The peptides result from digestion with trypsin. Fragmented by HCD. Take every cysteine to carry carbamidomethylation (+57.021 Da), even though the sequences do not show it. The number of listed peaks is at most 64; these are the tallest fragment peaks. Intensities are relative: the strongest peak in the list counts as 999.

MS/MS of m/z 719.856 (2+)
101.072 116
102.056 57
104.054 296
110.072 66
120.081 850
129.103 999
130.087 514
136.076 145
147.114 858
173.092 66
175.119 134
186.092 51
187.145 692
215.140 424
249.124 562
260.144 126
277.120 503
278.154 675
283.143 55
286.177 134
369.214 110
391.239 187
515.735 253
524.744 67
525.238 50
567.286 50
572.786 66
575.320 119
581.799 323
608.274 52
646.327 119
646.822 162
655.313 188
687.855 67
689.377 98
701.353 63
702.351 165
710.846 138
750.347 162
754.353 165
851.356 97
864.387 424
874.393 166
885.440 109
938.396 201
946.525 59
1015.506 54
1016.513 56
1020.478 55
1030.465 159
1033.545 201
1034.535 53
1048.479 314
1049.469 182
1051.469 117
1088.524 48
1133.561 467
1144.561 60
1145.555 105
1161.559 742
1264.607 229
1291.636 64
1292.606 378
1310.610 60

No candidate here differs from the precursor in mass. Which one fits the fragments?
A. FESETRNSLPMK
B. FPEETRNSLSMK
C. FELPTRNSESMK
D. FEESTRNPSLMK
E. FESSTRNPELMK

It's D: FEESTRNPSLMK.

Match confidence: 0.99
Fragment annotation:
129.103: y1-H2O
147.114: y1
120.081: imm F
1161.559: b10
278.154: y2
249.124: a2
130.087: y1-NH3
277.120: b2
1133.561: a10
864.387: b7
1292.606: b11
581.799: y10++
1048.479: b9
104.054: imm M
515.735: b9-H2O++
1264.607: a11
1033.545: y9
391.239: y3
750.347: b6
646.822: y11++ M+1
1030.465: b9-H2O
710.846: precursor-H2O++
260.144: y2-H2O
646.327: y11++
575.320: y5
1145.555: y10-NH3
689.377: y6
524.744: b9++
572.786: y10-H2O++
1291.636: y11
1144.561: y10-H2O
946.525: y8
102.056: imm E
1016.513: y9-NH3
1020.478: a9